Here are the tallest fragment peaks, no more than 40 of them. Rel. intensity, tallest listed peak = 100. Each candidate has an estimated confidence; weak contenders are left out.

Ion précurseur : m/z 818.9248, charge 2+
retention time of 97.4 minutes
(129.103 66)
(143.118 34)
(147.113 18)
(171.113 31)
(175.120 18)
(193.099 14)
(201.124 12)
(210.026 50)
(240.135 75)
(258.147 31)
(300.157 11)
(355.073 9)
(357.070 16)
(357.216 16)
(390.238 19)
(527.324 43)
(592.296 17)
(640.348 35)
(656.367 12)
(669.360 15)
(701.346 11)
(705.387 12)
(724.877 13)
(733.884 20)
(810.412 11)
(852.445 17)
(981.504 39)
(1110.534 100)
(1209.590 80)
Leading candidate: AVEKVEEFISDATAK [99%]
Modified residues: none
Elemental formula: C72H117N17O26
Error: -0.3 ppm
Share of listed intensity explained: 83%
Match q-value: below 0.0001
Precursor neutral mass: 1635.835 Da
Order not fixed by the main ion series: A1-V2, S10-D11, A12-A14
Peak assignments:
(129.103 66) "y1-H2O"
(143.118 34) "a2"
(147.113 18) "y1"
(171.113 31) "b2"
(175.120 18) "?"
(193.099 14) "?"
(201.124 12) "y2-NH3"
(210.026 50) "?"
(240.135 75) "internal EK-H2O"
(258.147 31) "internal EK"
(300.157 11) "b3"
(355.073 9) "?"
(357.070 16) "?"
(357.216 16) "internal VEK"
(390.238 19) "y4"
(527.324 43) "b5"
(592.296 17) "y6"
(640.348 35) "?"
(656.367 12) "b6"
(669.360 15) "y12²⁺"
(701.346 11) "b13-H2O²⁺"
(705.387 12) "y7"
(724.877 13) "y13-H2O²⁺"
(733.884 20) "y13²⁺"
(810.412 11) "precursor-NH3²⁺"
(852.445 17) "y8"
(981.504 39) "y9"
(1110.534 100) "y10"
(1209.590 80) "y11"

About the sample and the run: The protease here was trypsin. Run on Q Exactive.